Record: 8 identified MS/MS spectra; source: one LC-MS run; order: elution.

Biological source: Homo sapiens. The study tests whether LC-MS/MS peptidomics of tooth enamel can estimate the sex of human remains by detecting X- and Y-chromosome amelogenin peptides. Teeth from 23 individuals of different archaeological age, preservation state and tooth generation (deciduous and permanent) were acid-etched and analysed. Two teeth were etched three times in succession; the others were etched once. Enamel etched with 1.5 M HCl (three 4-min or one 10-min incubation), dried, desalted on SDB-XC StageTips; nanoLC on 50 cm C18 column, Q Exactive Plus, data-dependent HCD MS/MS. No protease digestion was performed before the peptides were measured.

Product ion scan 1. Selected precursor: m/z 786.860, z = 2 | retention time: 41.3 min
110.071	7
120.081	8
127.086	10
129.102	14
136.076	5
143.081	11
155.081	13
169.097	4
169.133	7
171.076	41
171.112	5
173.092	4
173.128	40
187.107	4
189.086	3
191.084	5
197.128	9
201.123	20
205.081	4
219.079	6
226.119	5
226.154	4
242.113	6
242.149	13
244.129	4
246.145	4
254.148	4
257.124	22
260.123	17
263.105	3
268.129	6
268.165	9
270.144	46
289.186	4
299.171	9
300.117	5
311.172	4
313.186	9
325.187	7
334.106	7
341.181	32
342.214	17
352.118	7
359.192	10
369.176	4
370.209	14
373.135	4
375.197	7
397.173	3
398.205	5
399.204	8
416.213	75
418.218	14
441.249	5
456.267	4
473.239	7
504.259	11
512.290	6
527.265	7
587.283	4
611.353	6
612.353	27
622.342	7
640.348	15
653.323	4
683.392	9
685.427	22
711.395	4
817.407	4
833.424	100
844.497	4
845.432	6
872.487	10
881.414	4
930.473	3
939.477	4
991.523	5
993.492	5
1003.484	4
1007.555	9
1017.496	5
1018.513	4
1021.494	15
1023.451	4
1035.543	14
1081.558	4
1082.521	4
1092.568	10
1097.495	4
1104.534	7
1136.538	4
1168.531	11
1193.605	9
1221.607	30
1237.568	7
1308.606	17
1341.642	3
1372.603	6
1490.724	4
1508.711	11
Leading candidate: TVATLRETYGEM[Oxidation]AD (probable)
Mods: oxidation on M12
Matched intensity: 18%
Species: Homo sapiens
Measured neutral mass: 1571.705 Da
Annotated peaks: 205.081 = y2, 352.118 = y3, 1372.603 = y12, 201.123 = b2, 872.487 = b8, 1035.543 = b9, 1092.568 = b10, 1221.607 = b11, 334.106 = y3-18, 1237.568 = y11-64, 1308.606 = y12-64, 254.148 = b3-18, 1018.513 = b9-17, 173.128 = a2, 1007.555 = a9, 136.076 = Y immonium

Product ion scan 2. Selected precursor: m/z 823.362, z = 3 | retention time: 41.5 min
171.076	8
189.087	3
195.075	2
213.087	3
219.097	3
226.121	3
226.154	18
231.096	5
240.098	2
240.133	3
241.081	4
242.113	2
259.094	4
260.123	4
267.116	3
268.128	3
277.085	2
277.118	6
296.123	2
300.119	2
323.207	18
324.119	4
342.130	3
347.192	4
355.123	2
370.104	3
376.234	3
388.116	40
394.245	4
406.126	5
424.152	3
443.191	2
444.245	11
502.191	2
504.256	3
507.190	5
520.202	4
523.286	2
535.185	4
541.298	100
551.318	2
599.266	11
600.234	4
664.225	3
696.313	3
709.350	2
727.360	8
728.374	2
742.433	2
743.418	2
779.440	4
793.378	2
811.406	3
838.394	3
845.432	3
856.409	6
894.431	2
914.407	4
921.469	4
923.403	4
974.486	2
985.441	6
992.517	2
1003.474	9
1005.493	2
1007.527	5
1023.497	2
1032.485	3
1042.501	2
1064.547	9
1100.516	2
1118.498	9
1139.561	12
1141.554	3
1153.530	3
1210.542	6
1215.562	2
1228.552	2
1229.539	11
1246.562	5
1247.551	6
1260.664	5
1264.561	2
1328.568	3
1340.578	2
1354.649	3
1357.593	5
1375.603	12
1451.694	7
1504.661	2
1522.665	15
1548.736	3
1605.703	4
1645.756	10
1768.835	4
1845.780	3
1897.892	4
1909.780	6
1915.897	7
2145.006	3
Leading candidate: EEM[Oxidation]FEQDFEKPKEEDPPKAE (confident)
Mods: oxidation on M3
Matched intensity: 46%
Species: Homo sapiens
Measured neutral mass: 2467.064 Da
Annotated peaks: 219.097 = y2, 347.192 = y3, 444.245 = y4, 541.298 = y5, 914.407 = y8, 1042.501 = y9, 1139.561 = y10, 1915.897 = y16, 259.094 = b2, 406.126 = b3, 523.286 = y5-18, 1768.835 = y15-18, 1897.892 = y16-18, 241.081 = b2-18, 342.130 = b3-64, 388.116 = b3-18, 535.185 = b4-18, 664.225 = b5-18, 1909.780 = b15-18, 231.096 = a2, 323.207 = internal PPK, 394.245 = internal PPKA, 424.152 = internal EM[Oxidation]F, 520.202 = internal FEQD, 599.266 = internal PKEED

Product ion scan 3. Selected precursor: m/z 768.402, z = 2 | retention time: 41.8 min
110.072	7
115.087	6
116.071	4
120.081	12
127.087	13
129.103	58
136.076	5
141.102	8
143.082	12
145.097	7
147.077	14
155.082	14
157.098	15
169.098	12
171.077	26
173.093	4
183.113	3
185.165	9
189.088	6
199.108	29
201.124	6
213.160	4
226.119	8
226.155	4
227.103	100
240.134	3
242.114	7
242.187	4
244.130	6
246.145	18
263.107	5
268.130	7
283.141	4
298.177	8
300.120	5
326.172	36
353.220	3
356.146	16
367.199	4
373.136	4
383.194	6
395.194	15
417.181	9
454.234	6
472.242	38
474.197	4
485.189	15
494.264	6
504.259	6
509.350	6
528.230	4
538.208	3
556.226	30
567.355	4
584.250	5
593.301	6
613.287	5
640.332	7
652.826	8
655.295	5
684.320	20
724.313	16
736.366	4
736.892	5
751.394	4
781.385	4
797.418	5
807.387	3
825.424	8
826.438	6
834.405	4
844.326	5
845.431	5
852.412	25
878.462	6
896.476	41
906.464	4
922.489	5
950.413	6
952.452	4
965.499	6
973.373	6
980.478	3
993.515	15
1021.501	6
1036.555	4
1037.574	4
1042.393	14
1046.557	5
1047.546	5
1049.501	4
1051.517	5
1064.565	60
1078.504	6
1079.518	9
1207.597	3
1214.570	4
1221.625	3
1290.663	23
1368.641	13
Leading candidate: VLKPEEEAPAPEVGA (confident)
Mods: none
Matched intensity: 34%
Species: Homo sapiens
Measured neutral mass: 1534.789 Da
Annotated peaks: 147.077 = y2, 246.145 = y3, 472.242 = y5, 640.332 = y7, 213.160 = b2, 567.355 = b5, 896.476 = b8, 1064.565 = b10, 1290.663 = b12, 454.234 = y5-18, 878.462 = b8-18, 1046.557 = b10-18, 1047.546 = b10-17, 185.165 = a2, 240.134 = internal APA, 326.172 = internal PEV, 356.146 = internal PEE, 383.194 = internal PEVG, 395.194 = internal PAPE, 485.189 = internal PEEE, 494.264 = internal PAPEV, 556.226 = internal PEEEA

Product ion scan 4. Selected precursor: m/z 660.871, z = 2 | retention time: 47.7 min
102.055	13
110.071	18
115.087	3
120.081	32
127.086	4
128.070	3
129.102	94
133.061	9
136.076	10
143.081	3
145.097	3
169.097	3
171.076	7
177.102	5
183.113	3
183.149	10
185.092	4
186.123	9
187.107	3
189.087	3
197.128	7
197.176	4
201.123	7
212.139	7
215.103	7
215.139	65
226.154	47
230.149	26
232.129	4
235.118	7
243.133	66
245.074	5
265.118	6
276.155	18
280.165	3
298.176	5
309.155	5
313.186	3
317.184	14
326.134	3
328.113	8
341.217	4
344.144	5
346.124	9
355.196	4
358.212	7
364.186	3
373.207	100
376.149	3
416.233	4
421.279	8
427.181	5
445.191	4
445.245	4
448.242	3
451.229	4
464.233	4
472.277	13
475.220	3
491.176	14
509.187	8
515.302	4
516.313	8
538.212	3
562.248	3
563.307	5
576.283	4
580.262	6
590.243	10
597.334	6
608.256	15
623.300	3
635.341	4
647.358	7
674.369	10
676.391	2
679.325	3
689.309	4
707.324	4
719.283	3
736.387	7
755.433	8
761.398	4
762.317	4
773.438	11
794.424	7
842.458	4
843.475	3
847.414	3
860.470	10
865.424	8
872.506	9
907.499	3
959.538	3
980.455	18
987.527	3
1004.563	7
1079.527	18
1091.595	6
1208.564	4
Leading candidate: TKSPLFMGKVVN (probable)
Mods: none
Matched intensity: 14%
Species: Homo sapiens
Measured neutral mass: 1319.727 Da
Annotated peaks: 133.061 = y1, 232.129 = y2, 516.313 = y5, 647.358 = y6, 794.424 = y7, 907.499 = y8, 1004.563 = y9, 1091.595 = y10, 230.149 = b2, 317.184 = b3, 215.103 = y2-17, 313.186 = y3-18, 987.527 = y9-17, 212.139 = b2-18, 120.081 = F immonium

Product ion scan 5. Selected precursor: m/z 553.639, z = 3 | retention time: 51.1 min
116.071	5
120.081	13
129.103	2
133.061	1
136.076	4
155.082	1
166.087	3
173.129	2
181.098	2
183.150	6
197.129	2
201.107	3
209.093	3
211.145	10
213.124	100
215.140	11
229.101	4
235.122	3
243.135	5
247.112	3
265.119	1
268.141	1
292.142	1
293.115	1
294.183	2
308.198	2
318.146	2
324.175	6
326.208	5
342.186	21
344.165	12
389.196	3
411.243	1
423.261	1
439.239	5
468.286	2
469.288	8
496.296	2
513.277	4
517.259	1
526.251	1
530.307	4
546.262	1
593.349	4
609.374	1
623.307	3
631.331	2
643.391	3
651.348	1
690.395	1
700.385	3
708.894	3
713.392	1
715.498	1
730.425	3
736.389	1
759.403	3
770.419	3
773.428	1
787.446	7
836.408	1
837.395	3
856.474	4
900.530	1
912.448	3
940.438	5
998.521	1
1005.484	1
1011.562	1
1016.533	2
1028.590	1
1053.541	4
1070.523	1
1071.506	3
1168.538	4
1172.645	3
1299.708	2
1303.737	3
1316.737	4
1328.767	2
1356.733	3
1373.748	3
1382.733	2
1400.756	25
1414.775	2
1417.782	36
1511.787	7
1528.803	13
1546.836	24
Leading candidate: LETMRQLGSLQRLN (confident)
Mods: none
Matched intensity: 14%
Species: Homo sapiens
Measured neutral mass: 1657.895 Da
Annotated peaks: 133.061 = y1, 530.307 = y4, 643.391 = y5, 730.425 = y6, 787.446 = y7, 900.530 = y8, 1028.590 = y9, 708.894 = y12^2+, 243.135 = b2, 631.331 = b5, 1016.533 = b9, 513.277 = y4-17, 713.392 = y6-17, 770.419 = y7-17, 1011.562 = y9-17, 700.385 = y12-17^2+, 1528.803 = y13-17, 998.521 = b9-18, 215.140 = a2

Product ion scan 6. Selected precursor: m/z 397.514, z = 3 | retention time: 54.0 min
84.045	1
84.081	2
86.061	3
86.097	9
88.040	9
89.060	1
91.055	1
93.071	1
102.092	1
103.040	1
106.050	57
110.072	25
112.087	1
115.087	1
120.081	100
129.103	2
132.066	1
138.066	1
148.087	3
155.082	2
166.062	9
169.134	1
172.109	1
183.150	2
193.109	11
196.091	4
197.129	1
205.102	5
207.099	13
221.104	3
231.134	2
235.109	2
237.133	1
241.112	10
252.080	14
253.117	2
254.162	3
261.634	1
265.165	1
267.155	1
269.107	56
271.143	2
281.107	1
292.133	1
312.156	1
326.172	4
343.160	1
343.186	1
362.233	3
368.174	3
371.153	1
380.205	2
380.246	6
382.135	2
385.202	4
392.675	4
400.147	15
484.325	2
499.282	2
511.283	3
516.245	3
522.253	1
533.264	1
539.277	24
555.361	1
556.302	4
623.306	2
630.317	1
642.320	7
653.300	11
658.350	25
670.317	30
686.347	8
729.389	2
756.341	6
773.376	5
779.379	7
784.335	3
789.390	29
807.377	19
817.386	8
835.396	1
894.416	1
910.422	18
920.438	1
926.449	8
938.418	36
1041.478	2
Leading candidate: MHMPRMPGFS (confident)
Mods: none
Matched intensity: 58%
Species: Homo sapiens
Measured neutral mass: 1189.520 Da
Annotated peaks: 106.050 = y1, 253.117 = y2, 269.107 = b2, 400.147 = b3, 653.300 = b5, 784.335 = b6, 392.675 = b6^2+, 938.418 = b8, 88.040 = y1-18, 235.109 = y2-18, 292.133 = y3-18, 773.376 = y7-18, 1041.478 = y9-18, 382.135 = b3-18, 241.112 = a2, 910.422 = a8, 155.082 = internal PG, 254.162 = internal PR, 385.202 = internal MPR, 516.245 = internal MPRM, 539.277 = internal PRMPG, 686.347 = internal PRMPGF, 110.072 = H immonium, 112.087 = R-17 immonium, 120.081 = F immonium

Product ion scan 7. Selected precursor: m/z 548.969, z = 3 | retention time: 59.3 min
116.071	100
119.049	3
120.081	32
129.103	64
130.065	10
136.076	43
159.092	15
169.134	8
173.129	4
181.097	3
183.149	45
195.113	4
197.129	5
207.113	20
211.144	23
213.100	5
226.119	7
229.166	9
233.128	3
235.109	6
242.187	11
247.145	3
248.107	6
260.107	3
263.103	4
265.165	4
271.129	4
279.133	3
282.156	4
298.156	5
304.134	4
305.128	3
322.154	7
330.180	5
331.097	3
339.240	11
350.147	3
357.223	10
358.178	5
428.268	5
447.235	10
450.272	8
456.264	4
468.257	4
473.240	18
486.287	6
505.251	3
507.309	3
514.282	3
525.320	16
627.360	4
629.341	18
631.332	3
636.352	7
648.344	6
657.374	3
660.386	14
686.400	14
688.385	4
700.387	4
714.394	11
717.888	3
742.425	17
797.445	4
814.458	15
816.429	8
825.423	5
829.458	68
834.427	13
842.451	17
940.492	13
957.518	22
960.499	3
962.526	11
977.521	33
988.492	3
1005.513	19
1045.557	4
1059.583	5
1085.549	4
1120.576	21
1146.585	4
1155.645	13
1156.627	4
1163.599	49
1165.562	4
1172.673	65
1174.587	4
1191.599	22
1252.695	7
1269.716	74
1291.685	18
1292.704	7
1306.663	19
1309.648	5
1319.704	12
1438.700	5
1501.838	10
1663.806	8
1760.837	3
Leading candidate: PLKWYQSIRPPYP (confident)
Mods: none
Matched intensity: 47%
Species: Homo sapiens
Measured neutral mass: 1643.885 Da
Annotated peaks: 116.071 = y1, 279.133 = y2, 473.240 = y4, 629.341 = y5, 742.425 = y6, 829.458 = y7, 957.518 = y8, 1120.576 = y9, 1306.663 = y10, 717.888 = y11^2+, 211.144 = b2, 339.240 = b3, 525.320 = b4, 688.385 = b5, 1269.716 = b10, 358.178 = y3-18, 940.492 = y8-17, 507.309 = b4-18, 1155.645 = b9-17, 1252.695 = b10-17, 183.149 = a2, 660.386 = a5, 195.113 = internal PP, 242.187 = internal LK, 357.223 = internal SIR, 428.268 = internal LKW, 514.282 = internal RPPY, 136.076 = Y immonium, 159.092 = W immonium

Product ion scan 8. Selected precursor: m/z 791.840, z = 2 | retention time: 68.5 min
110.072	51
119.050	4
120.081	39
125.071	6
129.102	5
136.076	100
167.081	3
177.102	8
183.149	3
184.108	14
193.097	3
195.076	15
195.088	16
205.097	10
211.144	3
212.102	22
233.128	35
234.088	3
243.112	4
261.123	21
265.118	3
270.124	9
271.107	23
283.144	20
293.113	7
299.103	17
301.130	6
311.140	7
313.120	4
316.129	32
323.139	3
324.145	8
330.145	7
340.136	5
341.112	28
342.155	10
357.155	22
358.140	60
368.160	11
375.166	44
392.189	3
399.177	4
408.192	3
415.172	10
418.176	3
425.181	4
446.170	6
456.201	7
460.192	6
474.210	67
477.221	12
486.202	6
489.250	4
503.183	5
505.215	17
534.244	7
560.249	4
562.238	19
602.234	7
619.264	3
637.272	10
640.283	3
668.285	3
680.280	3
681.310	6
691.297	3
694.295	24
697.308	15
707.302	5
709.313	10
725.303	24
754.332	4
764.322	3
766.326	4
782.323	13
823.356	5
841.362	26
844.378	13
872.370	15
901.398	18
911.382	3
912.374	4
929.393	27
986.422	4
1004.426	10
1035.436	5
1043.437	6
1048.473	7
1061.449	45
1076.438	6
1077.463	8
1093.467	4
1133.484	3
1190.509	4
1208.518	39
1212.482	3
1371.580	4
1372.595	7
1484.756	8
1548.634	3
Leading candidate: NPYFGYFGYHGFGG (confident)
Mods: none
Matched intensity: 59%
Species: Homo sapiens
Measured neutral mass: 1581.665 Da
Annotated peaks: 474.210 = y5, 637.272 = y6, 694.295 = y7, 841.362 = y8, 1004.426 = y9, 1061.449 = y10, 1208.518 = y11, 1371.580 = y12, 212.102 = b2, 375.166 = b3, 754.332 = b13^2+, 195.076 = b2-17, 357.155 = b3-18, 358.140 = b3-17, 184.108 = a2, 177.102 = internal FG-28, 195.088 = internal HG, 205.097 = internal FG, 233.128 = internal PY-28, 261.123 = internal PY, 283.144 = internal YF-28, 301.130 = internal YH, 311.140 = internal YF, 342.155 = internal HGF, 368.160 = internal YFG, 399.177 = internal HGFG, 408.192 = internal PYF, 415.172 = internal GYHG, 425.181 = internal GYFG, 110.072 = H immonium, 120.081 = F immonium, 136.076 = Y immonium